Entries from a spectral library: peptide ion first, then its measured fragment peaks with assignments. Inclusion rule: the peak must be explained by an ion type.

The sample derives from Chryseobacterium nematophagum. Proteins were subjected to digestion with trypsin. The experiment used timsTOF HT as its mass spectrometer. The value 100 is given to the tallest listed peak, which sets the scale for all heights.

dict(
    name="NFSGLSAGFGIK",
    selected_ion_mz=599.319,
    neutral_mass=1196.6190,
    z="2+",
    ms2=[
    (234.13, 14, "a2"),
    (262.12, 7, "b2"),
    (317.22, 4, "y3"),
    (349.15, 3, "b3"),
    (388.17, 3, "b4-H2O"),
    (406.17, 4, "b4"),
    (464.29, 7, "y4"),
    (521.31, 18, "y5"),
    (590.31, 3, "parent-H2O++"),
    (592.34, 21, "y6"),
    (677.33, 6, "b7"),
    (679.38, 61, "y7"),
    (792.46, 17, "y8"),
    (831.48, 2, "y9-H2O"),
    (849.49, 62, "y9"),
    (918.51, 9, "y10-H2O"),
    (936.52, 100, "y10"),
    (1083.57, 5, "y11")
]
)
Confidence: almost certain, 99%

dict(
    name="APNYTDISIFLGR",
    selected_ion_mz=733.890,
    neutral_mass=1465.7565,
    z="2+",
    ms2=[
    (283.14, 7, "b3"),
    (345.22, 2, "y3"),
    (375.17, 5, "internal PNY"),
    (418.21, 5, "a4"),
    (446.20, 10, "b4"),
    (492.29, 16, "y4"),
    (529.24, 4, "b5-H2O"),
    (547.25, 4, "b5"),
    (591.24, 5, "internal PNYTD"),
    (605.38, 9, "y5"),
    (662.28, 11, "b6"),
    (689.36, 3, "y12-H2O++"),
    (689.85, 4, "y12-NH3++"),
    (692.41, 25, "y6"),
    (704.33, 3, "internal PNYTDI"),
    (724.88, 6, "parent-H2O++"),
    (775.36, 4, "b7"),
    (805.50, 21, "y7"),
    (920.52, 33, "y8"),
    (1021.57, 48, "y9"),
    (1184.63, 7, "y10"),
    (1280.66, 2, "y11-H2O"),
    (1298.67, 19, "y11"),
    (1395.73, 61, "y12"),
    (1466.77, 100, "parent")
]
)
Confidence: almost certain, 99%